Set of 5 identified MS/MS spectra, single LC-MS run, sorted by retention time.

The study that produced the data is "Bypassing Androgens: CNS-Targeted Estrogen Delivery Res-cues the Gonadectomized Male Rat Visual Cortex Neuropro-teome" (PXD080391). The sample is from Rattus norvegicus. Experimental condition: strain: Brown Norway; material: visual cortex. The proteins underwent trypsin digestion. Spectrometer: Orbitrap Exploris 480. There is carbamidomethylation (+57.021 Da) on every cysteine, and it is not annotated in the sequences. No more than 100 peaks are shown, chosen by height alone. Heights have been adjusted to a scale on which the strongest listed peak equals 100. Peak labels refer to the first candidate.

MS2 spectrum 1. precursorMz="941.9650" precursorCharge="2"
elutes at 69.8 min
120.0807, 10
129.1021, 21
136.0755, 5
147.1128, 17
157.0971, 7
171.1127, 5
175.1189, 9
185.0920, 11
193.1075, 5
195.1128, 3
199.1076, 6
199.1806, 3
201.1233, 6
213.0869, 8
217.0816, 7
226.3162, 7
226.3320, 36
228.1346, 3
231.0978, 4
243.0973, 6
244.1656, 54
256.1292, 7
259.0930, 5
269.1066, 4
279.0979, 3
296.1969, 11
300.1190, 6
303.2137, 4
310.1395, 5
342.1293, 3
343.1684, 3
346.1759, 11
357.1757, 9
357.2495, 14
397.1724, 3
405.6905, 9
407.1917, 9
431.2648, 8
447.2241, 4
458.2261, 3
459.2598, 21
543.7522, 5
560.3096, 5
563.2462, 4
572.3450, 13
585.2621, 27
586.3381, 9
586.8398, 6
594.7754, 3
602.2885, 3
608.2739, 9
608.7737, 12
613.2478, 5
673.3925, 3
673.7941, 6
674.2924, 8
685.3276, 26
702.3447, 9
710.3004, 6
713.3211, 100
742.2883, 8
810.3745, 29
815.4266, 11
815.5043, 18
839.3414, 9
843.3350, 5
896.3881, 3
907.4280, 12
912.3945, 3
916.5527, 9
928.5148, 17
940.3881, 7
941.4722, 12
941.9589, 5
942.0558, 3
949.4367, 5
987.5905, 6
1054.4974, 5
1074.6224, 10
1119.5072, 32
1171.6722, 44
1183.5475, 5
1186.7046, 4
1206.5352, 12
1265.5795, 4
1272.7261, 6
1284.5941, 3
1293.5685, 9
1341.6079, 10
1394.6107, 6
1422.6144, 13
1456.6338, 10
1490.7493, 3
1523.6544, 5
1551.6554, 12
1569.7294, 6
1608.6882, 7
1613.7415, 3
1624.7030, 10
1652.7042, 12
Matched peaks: immonium F 120.08; y(1) 175.12; b(2) 201.12; b(3)-H2O 296.20; y(2) 303.21; y(7) 907.43; prec^2 941.96; y(8) 1054.50; y(9) 1183.55; y(10) 1284.59; y(11) 1341.61; y(12) 1456.63; y(13) 1569.73
Interpretation: VTLLDGTEFSCDLEKR 0.90
Chemical formula: C80H131N21O29S; Explained intensity: 9%; From protein: Erythrocyte membrane protein band 4.1-like 2 (Epb41l2, A0A0G2K162); Precursor neutral mass: 1881.915 Da; Order not shown by the fragments: V1-T2, S10-E14

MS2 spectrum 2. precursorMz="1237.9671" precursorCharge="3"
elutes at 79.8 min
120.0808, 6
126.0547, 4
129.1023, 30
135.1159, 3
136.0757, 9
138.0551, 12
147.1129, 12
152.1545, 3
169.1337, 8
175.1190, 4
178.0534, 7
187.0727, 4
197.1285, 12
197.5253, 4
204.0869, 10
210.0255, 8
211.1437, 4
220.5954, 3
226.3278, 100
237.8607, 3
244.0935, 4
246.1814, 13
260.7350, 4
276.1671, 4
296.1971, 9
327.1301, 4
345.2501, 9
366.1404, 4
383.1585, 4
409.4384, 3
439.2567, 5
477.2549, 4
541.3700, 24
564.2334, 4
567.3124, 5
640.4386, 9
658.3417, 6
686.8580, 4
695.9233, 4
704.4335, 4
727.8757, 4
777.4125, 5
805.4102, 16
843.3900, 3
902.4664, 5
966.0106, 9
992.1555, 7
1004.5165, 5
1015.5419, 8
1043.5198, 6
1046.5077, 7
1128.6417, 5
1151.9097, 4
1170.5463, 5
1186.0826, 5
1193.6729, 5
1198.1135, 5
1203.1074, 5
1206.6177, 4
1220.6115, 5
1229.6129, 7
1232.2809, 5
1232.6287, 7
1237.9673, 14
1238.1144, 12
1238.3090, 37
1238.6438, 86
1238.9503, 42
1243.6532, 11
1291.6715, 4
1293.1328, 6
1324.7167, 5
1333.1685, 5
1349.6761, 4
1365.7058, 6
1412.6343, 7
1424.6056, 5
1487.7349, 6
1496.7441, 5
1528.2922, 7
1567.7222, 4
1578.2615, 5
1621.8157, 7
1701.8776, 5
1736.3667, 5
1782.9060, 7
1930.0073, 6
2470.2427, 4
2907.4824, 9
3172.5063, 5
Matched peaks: immonium F 120.08; y(1)-H2O 129.10; immonium Y 136.08; y(1) 147.11; y(2) 246.18; int. PVV 296.20; y(3) 345.25; int. PLID 439.26; int. PNHK 477.25; y(5) 541.37; int. PLIDQ 567.31; b(6) 658.34; y(6) 704.43; b(13)-H2O^2 727.88; a(7) 777.41; b(7) 805.41; b(8) 902.47; b(9) 1015.54; b(10) 1128.64; b(20)-NH3^2 1186.08; y(11) 1193.67; prec-NH3^3 1232.28; prec^3 1237.97; prec^3+i 1238.31; prec^3+2i 1238.64; b(11) 1243.65; y(12) 1324.72; y(15)-NH3 1701.88; b(15) 1782.91; y(17) 1930.01; y(25) 2907.48
Interpretation: KLGTEEFPLIDQTFYPNHKEMLSSTTYPVVVK 0.90
Chemical formula: C171H263N39O51S; Explained intensity: 45%; From protein: Synapsin-1 (Syn1, P09951); Precursor neutral mass: 3710.879 Da; Order not shown by the fragments: K1-E6, Q12-Y15, P16-E20, L22-T26, P28-V29

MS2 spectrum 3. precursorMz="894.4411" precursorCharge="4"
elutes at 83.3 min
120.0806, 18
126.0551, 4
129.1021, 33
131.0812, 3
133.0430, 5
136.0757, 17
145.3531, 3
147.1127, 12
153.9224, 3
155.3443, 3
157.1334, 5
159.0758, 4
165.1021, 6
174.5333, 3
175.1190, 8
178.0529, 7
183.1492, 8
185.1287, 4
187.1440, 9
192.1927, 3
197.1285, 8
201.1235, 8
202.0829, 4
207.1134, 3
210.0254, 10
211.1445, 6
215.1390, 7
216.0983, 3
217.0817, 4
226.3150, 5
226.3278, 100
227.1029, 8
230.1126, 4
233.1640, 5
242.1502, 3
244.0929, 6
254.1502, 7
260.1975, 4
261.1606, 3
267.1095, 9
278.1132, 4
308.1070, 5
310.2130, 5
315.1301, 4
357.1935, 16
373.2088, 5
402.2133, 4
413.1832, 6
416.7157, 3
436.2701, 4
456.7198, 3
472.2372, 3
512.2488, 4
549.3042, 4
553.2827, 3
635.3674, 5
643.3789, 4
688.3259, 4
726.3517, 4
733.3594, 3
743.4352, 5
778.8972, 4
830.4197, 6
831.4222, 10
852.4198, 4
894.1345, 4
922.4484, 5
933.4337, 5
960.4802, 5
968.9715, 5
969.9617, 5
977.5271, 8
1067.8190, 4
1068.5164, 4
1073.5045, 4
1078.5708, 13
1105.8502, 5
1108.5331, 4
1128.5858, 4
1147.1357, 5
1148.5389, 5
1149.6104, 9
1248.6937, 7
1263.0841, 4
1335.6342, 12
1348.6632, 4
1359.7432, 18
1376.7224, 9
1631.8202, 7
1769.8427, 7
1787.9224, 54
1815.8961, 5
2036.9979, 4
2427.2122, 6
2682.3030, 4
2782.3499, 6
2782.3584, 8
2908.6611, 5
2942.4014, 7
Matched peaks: immonium F 120.08; y(1)-H2O 129.10; a(2) 131.08; immonium C(cam) 133.04; y(1) 147.11; b(2) 159.08; b(3)-H2O 254.15; y(2) 260.20; b(4) 373.21; b(27)^3 1067.82; b(28)^3 1105.85; b(10) 1148.54; y(20) 2427.21; y(23) 2782.36; y(24) 2942.40
Interpretation: ASLTLFCPEEGDWKNSNLDRHNLQDFINIK 0.90
Chemical formula: C157H240N44O50S; Explained intensity: 17%; From protein: Microtubule-associated protein 1B (Map1b, P15205); Precursor neutral mass: 3573.735 Da; Order not shown by the fragments: A1-S2, L3-T4, L5-F6, P8-E10, G11-I27

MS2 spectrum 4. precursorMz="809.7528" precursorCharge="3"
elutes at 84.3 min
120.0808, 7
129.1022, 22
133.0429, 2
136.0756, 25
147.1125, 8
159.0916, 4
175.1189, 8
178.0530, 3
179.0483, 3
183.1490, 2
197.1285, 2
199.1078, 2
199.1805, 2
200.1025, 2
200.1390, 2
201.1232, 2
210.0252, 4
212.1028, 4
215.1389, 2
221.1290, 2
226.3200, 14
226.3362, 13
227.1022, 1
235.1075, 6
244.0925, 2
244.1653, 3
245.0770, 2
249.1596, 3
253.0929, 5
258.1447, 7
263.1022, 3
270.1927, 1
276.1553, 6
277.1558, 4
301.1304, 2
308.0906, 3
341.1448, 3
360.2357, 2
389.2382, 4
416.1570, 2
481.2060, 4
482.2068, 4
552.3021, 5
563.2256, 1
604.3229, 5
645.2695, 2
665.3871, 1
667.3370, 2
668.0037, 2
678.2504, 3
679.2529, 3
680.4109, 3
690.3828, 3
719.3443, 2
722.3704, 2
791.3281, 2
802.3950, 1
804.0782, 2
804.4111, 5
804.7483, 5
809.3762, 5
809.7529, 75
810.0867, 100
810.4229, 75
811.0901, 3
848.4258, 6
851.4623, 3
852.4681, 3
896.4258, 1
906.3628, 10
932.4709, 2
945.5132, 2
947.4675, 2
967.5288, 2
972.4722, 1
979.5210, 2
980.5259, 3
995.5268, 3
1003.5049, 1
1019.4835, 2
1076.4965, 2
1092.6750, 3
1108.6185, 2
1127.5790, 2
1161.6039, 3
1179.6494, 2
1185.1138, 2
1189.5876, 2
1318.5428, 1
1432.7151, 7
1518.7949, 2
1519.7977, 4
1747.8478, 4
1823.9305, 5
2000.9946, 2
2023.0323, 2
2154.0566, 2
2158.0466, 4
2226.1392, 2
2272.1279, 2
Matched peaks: immonium W 159.09; y(1) 175.12; b(2) 270.19; y(5) 604.32; b(6) 680.41; y(6) 719.34; prec-NH3^3 804.08; prec-NH3^3+i 804.41; prec-NH3^3+2i 804.75; prec^3 809.75; prec^3+i 810.09; prec^3+2i 810.42; y(8) 947.47; a(8) 967.53; b(8) 995.53; b(17)-NH3^2 1003.50; y(9) 1076.50; y(19)-NH3^2 1127.58; y(10) 1189.59; y(12) 1432.72; y(14) 1747.85; b(15) 1823.93; b(17) 2023.03; b(18) 2154.06; y(18) 2158.05
Interpretation: RIPLAEWESRIEEVDAQMVR 0.99
Chemical formula: C105H171N31O33S; Explained intensity: 53%; From protein: Cytochrome b-c1 complex subunit 1, mitochondrial (Uqcrc1, Q68FY0); Precursor neutral mass: 2426.237 Da; Order not shown by the fragments: R1-I2, P3-E6, W7-E8, S9-R10, E13-V14, A16-Q17
Apparently also in the isolation window: DFYHDLDPNEAKQWLYLEK/3 at m/z 808.72, with y(1) 147.11; b(2) 263.10; y(2) 276.16; y(3) 389.24; y(4) 552.30; b(4) 563.23; y(5) 665.39; b(5) 678.25; y(6) 851.46; b(7) 906.36; y(7) 979.52; y(12) 1518.79

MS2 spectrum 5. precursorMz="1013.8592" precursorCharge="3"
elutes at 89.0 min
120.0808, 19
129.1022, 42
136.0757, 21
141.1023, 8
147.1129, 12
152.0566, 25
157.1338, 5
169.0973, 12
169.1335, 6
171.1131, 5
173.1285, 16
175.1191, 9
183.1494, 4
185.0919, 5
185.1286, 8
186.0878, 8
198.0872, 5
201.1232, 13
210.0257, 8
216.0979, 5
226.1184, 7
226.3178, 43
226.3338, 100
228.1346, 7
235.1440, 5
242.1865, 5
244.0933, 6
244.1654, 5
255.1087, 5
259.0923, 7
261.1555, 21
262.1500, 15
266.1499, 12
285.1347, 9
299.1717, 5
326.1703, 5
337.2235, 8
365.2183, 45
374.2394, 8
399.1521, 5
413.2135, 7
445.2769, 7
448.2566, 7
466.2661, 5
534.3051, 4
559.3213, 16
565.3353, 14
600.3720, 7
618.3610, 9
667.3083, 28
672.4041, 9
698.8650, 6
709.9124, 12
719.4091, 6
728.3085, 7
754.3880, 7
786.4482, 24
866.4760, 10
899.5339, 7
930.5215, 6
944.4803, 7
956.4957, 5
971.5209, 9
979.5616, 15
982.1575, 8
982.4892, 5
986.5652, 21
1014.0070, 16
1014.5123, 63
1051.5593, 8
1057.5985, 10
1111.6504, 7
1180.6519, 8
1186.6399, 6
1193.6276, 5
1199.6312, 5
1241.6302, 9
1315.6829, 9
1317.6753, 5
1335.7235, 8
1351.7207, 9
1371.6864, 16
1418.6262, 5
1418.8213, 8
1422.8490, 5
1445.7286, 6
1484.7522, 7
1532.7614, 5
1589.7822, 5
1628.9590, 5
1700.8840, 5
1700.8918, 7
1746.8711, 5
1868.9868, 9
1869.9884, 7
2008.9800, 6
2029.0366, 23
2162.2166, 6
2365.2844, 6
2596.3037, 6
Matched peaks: immonium F 120.08; y(1)-H2O 129.10; y(1) 147.11; a(2) 173.13; b(2) 201.12; y(2) 261.16; int. PPA 266.15; int. LNA 299.17; int. VPPA 365.22; y(3) 374.24; int. NLNA 413.21; y(4) 445.28; b(5)-H2O 448.26; b(5) 466.27; y(5) 559.32; b(6) 565.34; y(6) 672.40; b(8) 719.41; y(7) 786.45; y(8) 899.53; y(9) 986.57; y(10) 1057.60; y(11) 1186.64; y(12) 1315.68
Interpretation: TVPPAVPGVTFLSGGQSEEEASINLNAINK 0.99
Chemical formula: C133H215N35O46; Explained intensity: 30%; Precursor neutral mass: 3038.556 Da; Order not shown by the fragments: T1-V2, P3-A5, P7-G8, V9-E18